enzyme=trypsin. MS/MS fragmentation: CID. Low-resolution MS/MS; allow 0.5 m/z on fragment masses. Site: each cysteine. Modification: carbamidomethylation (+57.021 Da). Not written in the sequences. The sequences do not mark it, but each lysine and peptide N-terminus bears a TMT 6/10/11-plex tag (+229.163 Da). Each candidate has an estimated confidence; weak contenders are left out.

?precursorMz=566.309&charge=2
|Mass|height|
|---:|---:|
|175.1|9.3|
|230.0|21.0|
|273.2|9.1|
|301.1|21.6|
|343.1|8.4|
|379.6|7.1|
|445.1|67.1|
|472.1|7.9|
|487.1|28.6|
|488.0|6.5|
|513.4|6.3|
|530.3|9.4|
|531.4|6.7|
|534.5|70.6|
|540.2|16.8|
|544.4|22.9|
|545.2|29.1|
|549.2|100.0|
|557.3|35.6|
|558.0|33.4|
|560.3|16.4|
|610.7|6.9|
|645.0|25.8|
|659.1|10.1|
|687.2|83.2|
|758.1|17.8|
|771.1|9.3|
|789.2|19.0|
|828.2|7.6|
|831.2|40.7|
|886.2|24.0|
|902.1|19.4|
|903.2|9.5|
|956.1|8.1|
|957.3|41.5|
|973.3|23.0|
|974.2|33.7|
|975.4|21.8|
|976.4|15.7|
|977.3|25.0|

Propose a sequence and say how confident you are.
AWAEAQAR (very strong)

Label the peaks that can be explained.
175.1 y1+, 273.2 a1+, 301.1 b1+, 445.1 y4+, 487.1 b2+, 488.0 b2+ 13C, 530.3 a3+, 540.2 b3-H2O+, 557.3 prec-H2O++, 645.0 y6+, 687.2 b4+, 758.1 b5+, 831.2 y7+, 886.2 b6+, 957.3 b7+

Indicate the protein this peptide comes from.
LIM domain only 7 (Lmo7, A0AAQ4VMW3), residues 1381 to 1388.

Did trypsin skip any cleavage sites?
The peptide contains none.

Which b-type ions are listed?
b1, b2, b4, b5, b6 and b7.

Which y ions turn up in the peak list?
y1, y4, y6 and y7.